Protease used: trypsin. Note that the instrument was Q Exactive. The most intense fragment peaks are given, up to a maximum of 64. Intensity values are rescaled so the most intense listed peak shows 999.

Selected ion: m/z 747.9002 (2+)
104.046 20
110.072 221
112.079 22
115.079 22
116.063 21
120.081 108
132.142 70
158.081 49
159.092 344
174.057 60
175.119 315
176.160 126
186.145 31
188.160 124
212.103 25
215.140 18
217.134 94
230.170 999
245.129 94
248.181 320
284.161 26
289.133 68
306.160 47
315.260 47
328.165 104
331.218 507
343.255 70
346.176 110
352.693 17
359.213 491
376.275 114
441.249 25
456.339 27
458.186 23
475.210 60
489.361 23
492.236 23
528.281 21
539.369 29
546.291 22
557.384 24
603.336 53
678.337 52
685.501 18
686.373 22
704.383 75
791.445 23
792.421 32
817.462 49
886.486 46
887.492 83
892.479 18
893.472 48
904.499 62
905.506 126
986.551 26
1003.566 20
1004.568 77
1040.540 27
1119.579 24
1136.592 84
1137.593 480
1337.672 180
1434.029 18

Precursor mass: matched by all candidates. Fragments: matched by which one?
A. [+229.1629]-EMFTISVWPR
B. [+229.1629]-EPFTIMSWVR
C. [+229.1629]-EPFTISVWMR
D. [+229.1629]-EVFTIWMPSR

C, that is, [+229.1629]-EPFTISVWMR. Matched ions (b and y): 3 for A, 8 for B, 12 for C and 3 for D.

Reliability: almost certain
Assigned peaks:
mz,ion
120.081,F immonium
159.092,W immonium
175.119,y1
230.170,intact tag
289.133,y2-NH3
306.160,y2
328.165,internal-PFT-H2O
331.218,a1
346.176,internal-PFT
359.213,b1
475.210,y3-NH3
492.236,y3
546.291,internal-PFTIS
603.336,b3
678.337,y5
686.373,b4-H2O
704.383,b4
817.462,b5
886.486,b6-H2O
892.479,y7
904.499,b6
1003.566,b7
1136.592,y9